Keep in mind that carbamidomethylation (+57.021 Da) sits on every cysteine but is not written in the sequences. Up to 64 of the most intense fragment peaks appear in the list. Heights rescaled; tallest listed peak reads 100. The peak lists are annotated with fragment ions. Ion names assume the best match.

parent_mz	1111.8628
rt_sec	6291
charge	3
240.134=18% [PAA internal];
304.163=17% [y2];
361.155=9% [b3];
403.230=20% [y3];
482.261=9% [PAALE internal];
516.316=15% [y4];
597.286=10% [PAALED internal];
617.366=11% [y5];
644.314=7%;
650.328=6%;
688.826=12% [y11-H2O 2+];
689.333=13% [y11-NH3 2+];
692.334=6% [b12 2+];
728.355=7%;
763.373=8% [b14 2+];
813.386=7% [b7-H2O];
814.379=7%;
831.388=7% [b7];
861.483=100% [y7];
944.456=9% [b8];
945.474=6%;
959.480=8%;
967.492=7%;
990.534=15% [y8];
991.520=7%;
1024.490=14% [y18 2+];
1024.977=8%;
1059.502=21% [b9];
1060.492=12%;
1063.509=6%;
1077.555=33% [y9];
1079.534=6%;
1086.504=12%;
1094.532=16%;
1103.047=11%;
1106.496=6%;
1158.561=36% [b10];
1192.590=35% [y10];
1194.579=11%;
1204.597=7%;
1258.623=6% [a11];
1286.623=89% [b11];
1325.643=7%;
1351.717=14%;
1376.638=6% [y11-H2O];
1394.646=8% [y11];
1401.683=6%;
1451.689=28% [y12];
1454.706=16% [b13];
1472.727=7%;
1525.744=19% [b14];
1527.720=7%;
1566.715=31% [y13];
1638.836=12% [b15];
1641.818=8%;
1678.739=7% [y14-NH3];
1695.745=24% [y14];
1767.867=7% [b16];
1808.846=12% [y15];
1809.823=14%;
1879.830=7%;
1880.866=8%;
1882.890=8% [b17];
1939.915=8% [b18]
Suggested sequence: TVCIYGHLDVQPAALEDGW[Oxidation]DSEPFTLVER
Match probability: 75%
Observed mass: 3332.567 Da

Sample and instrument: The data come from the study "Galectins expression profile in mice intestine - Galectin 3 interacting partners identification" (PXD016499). The sample comes from Mus musculus. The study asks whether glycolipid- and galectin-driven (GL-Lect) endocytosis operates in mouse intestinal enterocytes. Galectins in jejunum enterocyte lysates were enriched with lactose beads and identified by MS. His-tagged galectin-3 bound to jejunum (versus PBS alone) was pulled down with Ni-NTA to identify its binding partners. Sample conditions: strain: C57BL/6; material: jejunum enterocytes. The sample was digested using trypsin. Tandem mass spectra were obtained by HCD.